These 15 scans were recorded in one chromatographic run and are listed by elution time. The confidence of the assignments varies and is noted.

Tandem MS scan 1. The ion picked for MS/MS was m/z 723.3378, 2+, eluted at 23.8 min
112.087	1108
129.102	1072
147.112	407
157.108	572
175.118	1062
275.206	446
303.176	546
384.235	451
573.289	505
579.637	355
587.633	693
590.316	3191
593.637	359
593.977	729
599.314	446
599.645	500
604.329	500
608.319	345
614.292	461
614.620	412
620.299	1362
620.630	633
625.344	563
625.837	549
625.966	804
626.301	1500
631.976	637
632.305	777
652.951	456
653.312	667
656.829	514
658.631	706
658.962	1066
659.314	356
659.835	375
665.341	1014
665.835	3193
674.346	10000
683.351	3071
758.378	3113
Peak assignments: 112.087 (Imm-R-NH3); 157.108 (y1-H2O); 175.118 (y1); 384.235 (b3); 590.316 (b5-H3PO4); 674.346 (precursor-H3PO4++); 758.378 (y7)
Match: RLNHS(+79.97)PPQSSSR
Certainty: 90%
Other contenders: none
Calculated monoisotopic mass: 1444.6572 Da | Mass error: +2.6 ppm | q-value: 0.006 | Order not fixed by the main ion series: R1-N3, H4-S5, P6-S11

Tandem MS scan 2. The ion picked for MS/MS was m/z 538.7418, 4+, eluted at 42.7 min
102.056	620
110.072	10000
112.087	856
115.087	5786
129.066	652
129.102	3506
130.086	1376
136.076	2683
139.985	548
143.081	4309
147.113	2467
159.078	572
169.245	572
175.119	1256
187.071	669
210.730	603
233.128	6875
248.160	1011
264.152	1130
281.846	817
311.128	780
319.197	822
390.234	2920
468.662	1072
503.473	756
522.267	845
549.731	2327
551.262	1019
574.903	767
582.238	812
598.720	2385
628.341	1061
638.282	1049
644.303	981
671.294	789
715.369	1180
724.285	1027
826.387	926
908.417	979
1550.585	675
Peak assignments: 102.056 (Imm-E); 110.072 (Imm-H); 112.087 (Imm-R-NH3); 115.087 (a2); 129.102 (y1-H2O); 130.086 (y1-NH3); 136.076 (Imm-Y); 143.081 (b2); 147.113 (y1); 248.160 (y2); 264.152 (y5++); 319.197 (y3); 390.234 (y4); 628.341 (y6); 638.282 (y17+++); 715.369 (y7); 826.387 (y16-H3PO4++)
Match: AAPYGHS(+79.97)RSSEDVSTHAATK
Certainty: 30%
Other contenders: AAPYGHSRSS(+79.97)EDVSTHAATK, 30%; AAPYGHSRS(+79.97)SEDVSTHAATK, 30%

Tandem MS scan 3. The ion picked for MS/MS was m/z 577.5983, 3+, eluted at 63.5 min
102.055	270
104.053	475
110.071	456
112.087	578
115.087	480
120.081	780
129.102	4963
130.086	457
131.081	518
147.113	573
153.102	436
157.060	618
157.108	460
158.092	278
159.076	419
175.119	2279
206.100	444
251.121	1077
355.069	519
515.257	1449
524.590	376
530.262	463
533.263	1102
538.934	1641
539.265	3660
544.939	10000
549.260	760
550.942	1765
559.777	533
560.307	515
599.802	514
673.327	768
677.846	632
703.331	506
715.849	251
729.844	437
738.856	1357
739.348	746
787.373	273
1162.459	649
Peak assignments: 104.053 (Imm-M); 112.087 (Imm-R-NH3); 120.081 (Imm-F); 131.081 (internal GT-CO); 157.108 (y1-H2O); 158.092 (y1-NH3); 159.076 (internal GT); 175.119 (y1); 515.257 (y5-H3PO4); 544.939 (precursor-H3PO4+++); 549.260 (b5); 559.777 (b11++); 599.802 (b12-NH3++); 673.327 (y14-H3PO4++); 703.331 (b7); 729.844 (b15-H3PO4++); 738.856 (y15-H3PO4++)
Match: RMFGGPGTASRPSSS(+79.97)R
Certainty: 40%
Other contenders: RMFGGPGTASRPSS(+79.97)SR, 20%; RMFGGPGTASRPS(+79.97)SSR, 20%; RMFGGPGTAS(+79.97)RPSSSR, 5%

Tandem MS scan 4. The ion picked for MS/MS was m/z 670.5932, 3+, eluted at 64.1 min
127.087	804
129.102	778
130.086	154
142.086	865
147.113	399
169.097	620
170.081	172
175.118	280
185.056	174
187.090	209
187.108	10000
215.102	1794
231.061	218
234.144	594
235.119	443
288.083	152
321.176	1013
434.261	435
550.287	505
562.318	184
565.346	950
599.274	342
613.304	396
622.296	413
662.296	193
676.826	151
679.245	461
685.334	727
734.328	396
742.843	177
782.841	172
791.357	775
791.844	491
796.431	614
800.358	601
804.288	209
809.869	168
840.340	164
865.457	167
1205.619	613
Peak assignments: 129.102 (y1-H2O); 130.086 (y1-NH3); 147.113 (y1); 187.108 (a2); 215.102 (b2); 231.061 (internal DD); 234.144 (y2); 235.119 (internal PH); 288.083 (internal DDG); 321.176 (y3); 434.261 (y4); 550.287 (y10-H3PO4++); 562.318 (y5); 599.274 (y10++); 662.296 (y12-H3PO4++); 734.328 (y14-H3PO4++); 796.431 (y7); 865.457 (y8-H3PO4)
Match: DVDDGSGS(+79.97)PHS(+79.97)PHQLSSK
Certainty: 95%
Other contenders: none
Calculated monoisotopic mass: 2008.7565 Da | Mass error: +0.6 ppm | Order not fixed by the main ion series: D1-V2, D3-S8, P9-S11, P12-H13

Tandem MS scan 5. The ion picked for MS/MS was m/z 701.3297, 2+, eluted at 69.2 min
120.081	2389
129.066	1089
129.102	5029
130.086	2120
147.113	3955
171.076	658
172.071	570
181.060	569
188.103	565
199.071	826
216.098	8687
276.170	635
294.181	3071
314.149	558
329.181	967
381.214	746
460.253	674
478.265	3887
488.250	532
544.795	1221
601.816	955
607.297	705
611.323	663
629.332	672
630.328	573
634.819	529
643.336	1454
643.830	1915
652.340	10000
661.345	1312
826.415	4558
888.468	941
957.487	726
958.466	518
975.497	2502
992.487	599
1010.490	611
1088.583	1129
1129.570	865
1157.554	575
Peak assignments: 120.081 (Imm-F); 129.102 (y1-H2O); 130.086 (y1-NH3); 147.113 (y1); 188.103 (a2); 199.071 (b2-NH3); 216.098 (b2); 276.170 (y2-H2O); 294.181 (y2); 329.181 (b3); 381.214 (y3); 460.253 (y4-H2O); 478.265 (y4); 488.250 (y9-H3PO4++); 544.795 (y10-H3PO4++); 601.816 (y11-H3PO4++); 611.323 (b6-H2O); 629.332 (b6); 652.340 (precursor-H3PO4++); 826.415 (b8-H3PO4); 888.468 (y8-H3PO4); 975.497 (y9-H3PO4); 1088.583 (y10-H3PO4)
Match: TNLSGRQS(+79.97)PSFK
Certainty: 98%
Other contenders: none
Calculated monoisotopic mass: 1400.6449 Da | Mass error: -0.1 ppm | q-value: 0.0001 | Order not fixed by the main ion series: T1-N2, S4-R6, Q7-S8

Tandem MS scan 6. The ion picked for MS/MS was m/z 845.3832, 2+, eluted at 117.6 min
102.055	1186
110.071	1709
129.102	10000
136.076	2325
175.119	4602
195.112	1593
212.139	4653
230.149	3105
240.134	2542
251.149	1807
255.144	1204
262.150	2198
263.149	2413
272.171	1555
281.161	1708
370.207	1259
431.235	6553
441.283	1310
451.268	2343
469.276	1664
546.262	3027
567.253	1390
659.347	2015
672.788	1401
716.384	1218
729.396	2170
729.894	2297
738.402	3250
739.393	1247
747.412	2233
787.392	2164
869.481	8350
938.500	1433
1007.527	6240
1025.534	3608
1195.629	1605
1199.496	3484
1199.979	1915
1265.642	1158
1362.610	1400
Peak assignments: 175.119 (y1); 212.139 (b2-H2O); 230.149 (b2); 370.207 (b4-H3PO4); 431.235 (y3); 469.276 (b5-H3PO4); 546.262 (y4); 567.253 (b5); 659.347 (y5); 869.481 (y7); 938.500 (y8-H3PO4); 1025.534 (y9-H3PO4)
Match: KTS(+79.97)AVSS(+79.97)PLLDQQR
Certainty: 95%
Other contenders: none
Calculated monoisotopic mass: 1688.7536 Da | Mass error: -1.0 ppm | Order not fixed by the main ion series: K1-T2, S3-V5, S6-S7, P8-L9

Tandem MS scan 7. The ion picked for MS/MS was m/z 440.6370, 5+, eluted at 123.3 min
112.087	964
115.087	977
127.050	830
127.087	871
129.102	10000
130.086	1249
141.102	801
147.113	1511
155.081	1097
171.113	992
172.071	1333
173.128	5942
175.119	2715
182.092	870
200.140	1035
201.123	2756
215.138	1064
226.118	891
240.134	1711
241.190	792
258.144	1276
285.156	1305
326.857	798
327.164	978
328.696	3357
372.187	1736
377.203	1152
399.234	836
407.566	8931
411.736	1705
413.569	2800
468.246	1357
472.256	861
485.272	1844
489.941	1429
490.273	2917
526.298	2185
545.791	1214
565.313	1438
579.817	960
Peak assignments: 129.102 (y1-H2O); 130.086 (y1-NH3); 147.113 (y1); 173.128 (a2); 201.123 (b2); 240.134 (b3-H2O); 258.144 (b3); 285.156 (internal LGN); 372.187 (b4); 485.272 (b5); 526.298 (y5)
Match: SLGNILQAKPTSS(+79.97)PAKGPPQK
Certainty: 60%
Other contenders: SLGNILQAKPTS(+79.97)SPAKGPPQK, 20%; SLGNILQAKPT(+79.97)SSPAKGPPQK, 5%

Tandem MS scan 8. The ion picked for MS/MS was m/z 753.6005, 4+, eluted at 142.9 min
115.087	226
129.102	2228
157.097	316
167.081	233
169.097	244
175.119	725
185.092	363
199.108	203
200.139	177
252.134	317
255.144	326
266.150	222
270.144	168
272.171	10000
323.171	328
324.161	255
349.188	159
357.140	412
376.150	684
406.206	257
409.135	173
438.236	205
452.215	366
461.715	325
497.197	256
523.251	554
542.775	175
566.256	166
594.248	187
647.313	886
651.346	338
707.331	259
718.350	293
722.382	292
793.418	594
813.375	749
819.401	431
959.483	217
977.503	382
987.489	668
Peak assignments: 115.087 (a2); 157.097 (internal PS-CO); 167.081 (internal PS-H2O); 169.097 (internal PA); 175.119 (y1); 185.092 (internal PS); 199.108 (internal PT); 200.139 (internal AK); 252.134 (internal PGP); 255.144 (y2-NH3); 266.150 (internal PPA); 270.144 (internal PTA); 272.171 (y2); 323.171 (internal PGPA); 324.161 (y5++); 357.140 (internal PSGD); 376.150 (internal PYD); 438.236 (internal PPATA); 452.215 (internal PGPAE); 523.251 (internal PGPAEA); 542.775 (y10++); 647.313 (y5); 718.350 (y6); 722.382 (b8); 793.418 (b9); 819.401 (y7); 977.503 (b11); 987.489 (y9)
Match: AAKPGPAEAPSPTAS(+79.97)PSGDASPPATAPYDPR
Certainty: 40%
Other contenders: AAKPGPAEAPSPTASPSGDAS(+79.97)PPATAPYDPR, 35%; AAKPGPAEAPSPT(+79.97)ASPSGDASPPATAPYDPR, 5%; AAKPGPAEAPSPTASPS(+79.97)GDASPPATAPYDPR, 5%

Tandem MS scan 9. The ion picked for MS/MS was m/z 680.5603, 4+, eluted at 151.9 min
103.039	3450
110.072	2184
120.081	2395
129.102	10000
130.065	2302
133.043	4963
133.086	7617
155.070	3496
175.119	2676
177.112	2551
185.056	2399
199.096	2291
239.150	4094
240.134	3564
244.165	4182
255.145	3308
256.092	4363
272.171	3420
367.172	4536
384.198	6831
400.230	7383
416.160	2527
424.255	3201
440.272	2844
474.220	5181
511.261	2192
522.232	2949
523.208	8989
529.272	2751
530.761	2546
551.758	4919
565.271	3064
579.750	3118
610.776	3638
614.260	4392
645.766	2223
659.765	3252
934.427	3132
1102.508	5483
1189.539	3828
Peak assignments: 110.072 (Imm-H); 120.081 (Imm-F); 129.102 (y1-H2O); 133.043 (Imm-C(cam)); 367.172 (b7-H3PO4++); 384.198 (b4-H3PO4); 416.160 (b7++); 440.272 (y3); 474.220 (b9-H3PO4++); 523.208 (b9++); 530.761 (b10-H3PO4++); 551.758 (y8++); 579.750 (b10++); 610.776 (b11-H3PO4++); 659.765 (b11++); 1102.508 (y8); 1189.539 (y9)
Match: RSAS(+79.97)PHDVDLC(+57.02)LVSPC(+57.02)EFEHRK
Certainty: 70%
Other contenders: RS(+79.97)ASPHDVDLC(+57.02)LVSPC(+57.02)EFEHRK, 20%

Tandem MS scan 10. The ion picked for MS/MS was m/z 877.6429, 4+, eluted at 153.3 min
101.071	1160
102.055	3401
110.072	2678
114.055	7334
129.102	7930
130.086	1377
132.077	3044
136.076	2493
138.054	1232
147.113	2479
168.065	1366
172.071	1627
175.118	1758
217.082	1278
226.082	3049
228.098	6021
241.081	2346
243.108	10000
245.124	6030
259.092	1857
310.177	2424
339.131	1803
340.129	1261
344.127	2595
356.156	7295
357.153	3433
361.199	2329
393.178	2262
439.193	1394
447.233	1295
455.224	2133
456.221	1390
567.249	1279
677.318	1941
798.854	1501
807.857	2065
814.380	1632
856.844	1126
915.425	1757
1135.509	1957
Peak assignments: 101.071 (Imm-Q); 102.055 (Imm-E); 110.072 (Imm-H); 114.055 (b1); 129.102 (y1-H2O); 130.086 (y1-NH3); 136.076 (Imm-Y); 147.113 (y1); 172.071 (internal NG); 217.082 (internal DT); 228.098 (b2); 241.081 (internal EE-H2O); 243.108 (internal NQ); 259.092 (internal EE); 310.177 (y2); 339.131 (b3-NH3); 344.127 (internal PMD); 356.156 (b3); 357.153 (internal NGNA); 447.233 (y3); 455.224 (b4); 456.221 (internal NQVN); 677.318 (y5); 807.857 (y14-H3PO4++); 814.380 (y6); 856.844 (y14++); 915.425 (y7)
Match: (+42.01)-ANQVNGNAVQLKEEEEPMDTS(+79.97)SVTHTEHYK
Certainty: 35%
Other contenders: (+42.01)-ANQVNGNAVQLKEEEEPMDTSS(+79.97)VTHTEHYK, 35%; (+42.01)-ANQVNGNAVQLKEEEEPMDT(+79.97)SSVTHTEHYK, 20%

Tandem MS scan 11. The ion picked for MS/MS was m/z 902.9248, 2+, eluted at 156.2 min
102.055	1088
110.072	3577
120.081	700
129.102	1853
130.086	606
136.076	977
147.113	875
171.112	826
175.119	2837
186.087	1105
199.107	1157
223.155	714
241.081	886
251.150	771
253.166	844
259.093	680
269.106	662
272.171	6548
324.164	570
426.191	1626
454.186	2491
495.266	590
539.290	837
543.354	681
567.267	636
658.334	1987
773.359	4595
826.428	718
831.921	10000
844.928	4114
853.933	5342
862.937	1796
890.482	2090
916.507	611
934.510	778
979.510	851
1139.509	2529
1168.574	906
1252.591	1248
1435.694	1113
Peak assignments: 175.119 (y1); 253.166 (b2-NH3); 272.171 (y2); 539.290 (y5-H3PO4); 658.334 (b5); 773.359 (b6); 853.933 (precursor-H3PO4++); 934.510 (y9-H3PO4); 1168.574 (b10); 1435.694 (b13-H3PO4)
Match: LRLC(+57.02)DDGPQLPTS(+79.97)PR
Certainty: 85%
Other contenders: none
Calculated monoisotopic mass: 1803.8339 Da | Mass error: +0.6 ppm | Order not fixed by the main ion series: L1-D5, G7-L10, P11-S13

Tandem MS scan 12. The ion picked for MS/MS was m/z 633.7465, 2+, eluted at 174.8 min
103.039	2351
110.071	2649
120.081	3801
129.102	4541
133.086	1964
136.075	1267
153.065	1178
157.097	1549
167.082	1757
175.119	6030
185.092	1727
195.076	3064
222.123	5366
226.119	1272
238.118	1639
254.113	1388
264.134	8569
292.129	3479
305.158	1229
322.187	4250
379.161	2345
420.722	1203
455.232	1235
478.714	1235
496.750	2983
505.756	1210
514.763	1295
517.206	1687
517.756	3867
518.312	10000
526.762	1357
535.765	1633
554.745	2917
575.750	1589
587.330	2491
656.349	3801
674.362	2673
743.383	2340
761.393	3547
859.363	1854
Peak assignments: 120.081 (Imm-F); 175.119 (y1); 305.158 (y2-NH3); 322.187 (y2); 478.714 (y8++); 518.312 (y4); 587.330 (y5-H3PO4); 674.362 (y6-H3PO4); 761.393 (y7-H3PO4); 859.363 (y7)
Match: (+42.01)-TS(+79.97)PSSS(+79.97)PVFR
Certainty: 85%
Other contenders: (+42.01)-T(+79.97)SPSSS(+79.97)PVFR, 10%
Calculated monoisotopic mass: 1265.4731 Da | Mass error: +4.3 ppm | Order not fixed by the main ion series: T1-S2, S4-S6, P7-V8

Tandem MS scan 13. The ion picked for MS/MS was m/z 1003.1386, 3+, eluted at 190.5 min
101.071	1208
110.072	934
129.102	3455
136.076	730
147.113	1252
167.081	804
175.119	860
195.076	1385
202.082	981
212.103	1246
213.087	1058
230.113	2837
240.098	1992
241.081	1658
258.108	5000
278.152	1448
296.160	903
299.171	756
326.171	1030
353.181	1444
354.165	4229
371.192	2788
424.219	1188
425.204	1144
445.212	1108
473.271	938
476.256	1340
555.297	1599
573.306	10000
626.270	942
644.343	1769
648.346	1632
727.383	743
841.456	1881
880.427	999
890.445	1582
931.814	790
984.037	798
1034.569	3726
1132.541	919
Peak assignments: 101.071 (a1); 129.102 (y1-H2O); 147.113 (y1); 202.082 (internal NS); 213.087 (internal PD); 230.113 (a2); 240.098 (b2-H2O); 241.081 (b2-NH3); 258.108 (b2); 278.152 (y2); 296.160 (internal PPT); 299.171 (internal LAN); 326.171 (internal LPD); 353.181 (b3-H2O); 354.165 (b3-NH3); 371.192 (b3); 424.219 (b4-H2O); 425.204 (b4-NH3); 476.256 (y4); 555.297 (y5-H2O); 573.306 (y5); 644.343 (y6); 727.383 (y7-H3PO4); 890.445 (y16-H3PO4++); 1034.569 (y10-H3PO4); 1132.541 (y10)
Match: QELANSSDATLPDRPLS(+79.97)PPLT(+79.97)APPTMK
Certainty: 90%
Other contenders: none
Calculated monoisotopic mass: 3006.3811 Da | Mass error: +4.3 ppm | Order not fixed by the main ion series: Q1-E2, A4-S17, P18-T21, P24-T25

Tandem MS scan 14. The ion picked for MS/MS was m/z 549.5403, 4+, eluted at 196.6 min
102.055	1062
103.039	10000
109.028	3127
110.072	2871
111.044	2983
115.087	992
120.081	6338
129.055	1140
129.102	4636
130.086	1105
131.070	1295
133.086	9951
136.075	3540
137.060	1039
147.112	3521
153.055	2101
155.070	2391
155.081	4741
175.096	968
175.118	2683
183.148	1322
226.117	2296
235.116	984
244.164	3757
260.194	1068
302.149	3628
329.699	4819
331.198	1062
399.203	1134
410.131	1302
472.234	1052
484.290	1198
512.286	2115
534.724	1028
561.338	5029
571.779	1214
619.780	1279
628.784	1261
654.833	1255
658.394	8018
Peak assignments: 120.081 (Imm-F); 129.102 (y1-H2O); 130.086 (y1-NH3); 147.112 (y1); 226.117 (internal GPA); 260.194 (y2); 302.149 (internal PGF); 329.699 (y6++); 399.203 (internal PPGF); 512.286 (internal PPGFI); 534.724 (b9-H2O++); 561.338 (y5); 619.780 (b11-H2O++); 628.784 (b11++); 658.394 (y6)
Match: QDDS(+79.97)PPRPIIGPALPPGFIK
Certainty: 90%
Other contenders: none
Calculated monoisotopic mass: 2194.1188 Da | Mass error: +6.1 ppm | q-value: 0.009 | Order not fixed by the main ion series: Q1-G11, P12-L14, P16-F18

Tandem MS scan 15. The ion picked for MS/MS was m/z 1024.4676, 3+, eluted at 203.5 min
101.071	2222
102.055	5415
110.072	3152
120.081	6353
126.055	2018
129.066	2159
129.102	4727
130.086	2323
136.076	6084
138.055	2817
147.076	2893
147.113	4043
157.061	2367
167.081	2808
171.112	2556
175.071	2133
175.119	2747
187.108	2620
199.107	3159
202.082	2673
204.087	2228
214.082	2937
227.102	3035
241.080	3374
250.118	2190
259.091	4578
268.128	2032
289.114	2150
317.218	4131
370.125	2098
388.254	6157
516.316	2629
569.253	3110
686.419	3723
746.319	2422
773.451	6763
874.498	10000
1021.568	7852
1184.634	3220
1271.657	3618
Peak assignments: 101.071 (Imm-Q); 110.072 (Imm-H); 120.081 (Imm-F); 129.066 (internal AG); 129.102 (y1-H2O); 130.086 (y1-NH3); 136.076 (Imm-Y); 147.076 (a2); 147.113 (y1); 157.061 (b2-H2O); 171.112 (internal GL); 175.071 (b2); 199.107 (internal PT); 202.082 (internal SGG); 214.082 (b3-H2O); 289.114 (b4); 317.218 (y3); 388.254 (y4); 516.316 (y5); 686.419 (y7); 773.451 (y8); 874.498 (y9); 1021.568 (y10); 1184.634 (y11); 1271.657 (y12)
Match: SSGGSGGGPLSHFYSGS(+79.97)PTSYFTSGLQAGLK
Certainty: 45%
Other contenders: SSGGSGGGPLS(+79.97)HFYSGSPTSYFTSGLQAGLK, 20%; SSGGSGGGPLSHFYS(+79.97)GSPTSYFTSGLQAGLK, 15%

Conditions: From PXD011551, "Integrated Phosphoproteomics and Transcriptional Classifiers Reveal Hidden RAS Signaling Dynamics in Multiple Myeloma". Sample: Homo sapiens. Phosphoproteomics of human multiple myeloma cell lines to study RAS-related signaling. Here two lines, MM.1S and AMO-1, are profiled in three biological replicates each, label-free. Experimental condition: health: multiple myeloma; strain: AMO-1; extract: phosphopeptide enrichment (Fe3+-IMAC). The enzyme used for digestion was trypsin. Fragment spectra were generated by HCD and measured on Q Exactive Plus.